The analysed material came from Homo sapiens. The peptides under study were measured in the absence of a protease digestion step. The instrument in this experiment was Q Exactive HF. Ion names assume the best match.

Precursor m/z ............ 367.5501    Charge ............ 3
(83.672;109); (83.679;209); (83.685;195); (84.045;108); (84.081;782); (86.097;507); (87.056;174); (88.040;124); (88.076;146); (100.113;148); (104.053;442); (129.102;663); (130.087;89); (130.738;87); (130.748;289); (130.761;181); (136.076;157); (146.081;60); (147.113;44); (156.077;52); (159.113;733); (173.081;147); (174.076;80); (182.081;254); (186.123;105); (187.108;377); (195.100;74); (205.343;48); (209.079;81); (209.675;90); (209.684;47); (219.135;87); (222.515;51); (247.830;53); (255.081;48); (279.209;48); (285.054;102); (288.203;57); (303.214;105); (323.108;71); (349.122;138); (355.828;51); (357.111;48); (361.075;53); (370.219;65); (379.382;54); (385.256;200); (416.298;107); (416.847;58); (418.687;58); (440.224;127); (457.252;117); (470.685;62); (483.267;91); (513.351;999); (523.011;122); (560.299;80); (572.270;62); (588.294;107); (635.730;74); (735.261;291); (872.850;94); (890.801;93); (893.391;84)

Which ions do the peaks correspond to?
imm K-NH3 (84.081); imm L/I (86.097); a1 (87.056); imm M (104.053); y1-H2O (129.102); y1-NH3 (130.087); y1 (147.113); a2 (186.123); y2 (303.214); b3 (370.219); y3 (416.298); b4-NH3 (440.224); b4 (457.252); y4 (513.351); a5 (560.299); b5 (588.294)

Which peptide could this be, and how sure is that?
NVRSMPIRK (very strong, 99%)

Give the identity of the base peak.
The ion y4 accounts for m/z 513.351: the last 4 residues (PIRK), charge 1+.